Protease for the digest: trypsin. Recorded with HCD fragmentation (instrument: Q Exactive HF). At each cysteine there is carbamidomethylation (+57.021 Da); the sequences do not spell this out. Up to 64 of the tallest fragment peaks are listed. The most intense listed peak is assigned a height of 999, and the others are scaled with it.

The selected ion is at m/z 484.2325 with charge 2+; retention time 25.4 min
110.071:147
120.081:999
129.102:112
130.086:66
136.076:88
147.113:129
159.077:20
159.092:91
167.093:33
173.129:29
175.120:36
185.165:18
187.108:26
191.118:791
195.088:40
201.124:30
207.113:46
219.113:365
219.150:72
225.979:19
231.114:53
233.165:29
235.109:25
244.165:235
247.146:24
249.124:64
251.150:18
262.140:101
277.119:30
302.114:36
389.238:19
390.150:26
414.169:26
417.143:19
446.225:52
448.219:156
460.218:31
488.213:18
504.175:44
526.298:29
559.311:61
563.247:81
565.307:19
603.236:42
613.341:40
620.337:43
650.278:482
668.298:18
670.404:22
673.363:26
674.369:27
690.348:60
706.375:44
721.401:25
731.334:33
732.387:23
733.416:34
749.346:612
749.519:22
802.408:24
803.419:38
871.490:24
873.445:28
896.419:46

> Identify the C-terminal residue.
K = lysine.

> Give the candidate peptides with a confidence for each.
AFVSDWDK
Estimated probability: 90%
Alternative assignments: none

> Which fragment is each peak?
[(120.081, "immonium F"), (129.102, "y1-H2O"), (130.086, "y1-NH3"), (147.113, "y1"), (159.092, "immonium W"), (187.108, "int. VS"), (191.118, "a2"), (219.113, "b2"), (219.150, "int. FV-CO"), (247.146, "int. FV"), (262.140, "y2"), (302.114, "int. DW"), (417.143, "int. DWD"), (448.219, "y3"), (488.213, "int. VSDW"), (504.175, "int. SDWD"), (563.247, "y4"), (650.278, "y5"), (731.334, "y6-H2O"), (749.346, "y6"), (896.419, "y7")]
Looks chimeric with: SCGHPGDAQFAEFHLEK, 4+, precursor 483.22. Ions: y3 389.238, y4 526.298, y5 673.363, y6 802.408, y7 873.445